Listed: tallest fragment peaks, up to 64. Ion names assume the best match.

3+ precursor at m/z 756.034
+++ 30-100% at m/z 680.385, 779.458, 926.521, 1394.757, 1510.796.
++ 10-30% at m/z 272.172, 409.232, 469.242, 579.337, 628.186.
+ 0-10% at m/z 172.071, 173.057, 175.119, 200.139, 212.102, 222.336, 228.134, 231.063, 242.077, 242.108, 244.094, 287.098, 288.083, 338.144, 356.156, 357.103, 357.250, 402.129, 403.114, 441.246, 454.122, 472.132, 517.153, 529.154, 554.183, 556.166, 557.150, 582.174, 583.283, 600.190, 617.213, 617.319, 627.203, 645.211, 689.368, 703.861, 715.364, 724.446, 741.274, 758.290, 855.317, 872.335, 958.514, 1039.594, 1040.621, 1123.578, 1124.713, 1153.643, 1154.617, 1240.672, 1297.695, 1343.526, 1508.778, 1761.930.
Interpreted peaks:
y1 +R 175.119
y2 +P 272.172
y3 +H 409.232
y5 +GI 579.337
y6 +T 680.385
y7 +V 779.458
y8 +F 926.521
y9 +L 1039.594
y10 +N 1153.643
y11 +S 1240.672
y12 +G 1297.695
y13 +P 1394.757
y14 +N 1508.778
b2 +[+57.0215]-GG 172.071
b3 +D 287.098
b4 +D 402.129
b5 +D 517.153
b7 +GA 645.211
b8 +I 758.290
b9 +N 872.335
y13-NH3++ 689.368
b6-H2O 556.166
b7-H2O 627.203
b9-NH3 855.317
a7 617.213
int. GD 173.057
int. IN-CO 200.139
int. NP 212.102
int. IN 228.134
int. DD 231.063
int. DGA 244.094
int. GDD 288.083
int. NPGS 356.156
int. PGSNL 469.242
Call: [+57.0215]-GGDDDGAINPGSNLFVTGIHPR
Confidence: 65%
Other contenders: -
Precursor neutral mass: 2265.080 Da

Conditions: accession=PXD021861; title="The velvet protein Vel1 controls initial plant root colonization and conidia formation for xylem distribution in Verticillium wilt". Sampled organism(s): Verticillium dahliae JR2. Proteolytic enzyme: trypsin. Data acquired on Q Exactive HF. Fragment peaks have been charge-reduced to 1+ wherever their charge could be determined.